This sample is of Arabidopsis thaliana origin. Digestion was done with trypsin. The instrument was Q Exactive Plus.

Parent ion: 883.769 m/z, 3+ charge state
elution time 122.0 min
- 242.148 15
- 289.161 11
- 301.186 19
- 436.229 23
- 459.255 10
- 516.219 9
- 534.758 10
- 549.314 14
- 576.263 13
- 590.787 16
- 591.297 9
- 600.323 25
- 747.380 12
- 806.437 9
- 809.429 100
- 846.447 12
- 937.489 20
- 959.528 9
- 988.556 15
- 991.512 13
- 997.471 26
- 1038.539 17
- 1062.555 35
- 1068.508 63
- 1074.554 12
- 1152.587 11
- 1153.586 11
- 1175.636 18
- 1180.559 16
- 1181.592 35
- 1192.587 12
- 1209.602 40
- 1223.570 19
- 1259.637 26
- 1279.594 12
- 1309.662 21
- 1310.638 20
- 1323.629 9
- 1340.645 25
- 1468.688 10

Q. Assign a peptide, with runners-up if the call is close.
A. YNTHPEAALAIQMGNTQPYLFNR
Match probability: 99%

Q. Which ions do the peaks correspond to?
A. 242.15 is internal IQ; 289.16 is y2; 436.23 is y3; 516.22 is b4; 534.76 is b10^2+; 549.31 is y4; 591.30 is b11^2+; 809.43 is y6; 937.49 is y7; 997.47 is b9; 1038.54 is y8; 1068.51 is b10; 1152.59 is y9; 1153.59 is y9 isotope; 1181.59 is b11; 1209.60 is y10; 1309.66 is b12; 1340.65 is y11; 1468.69 is y12

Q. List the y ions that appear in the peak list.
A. y2, y3, y4, y6, y7, y8, y9, y10, y11 and y12.

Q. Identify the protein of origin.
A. Oligouridylate-binding protein 1C (UBP1C, Q9LJH8), residues 309 to 331; the same sequence is also encoded elsewhere (other genes: 1).

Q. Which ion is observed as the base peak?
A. The signal at m/z 809.429 is annotated y6: the last 6 residues (PYLFNR), charge 1+.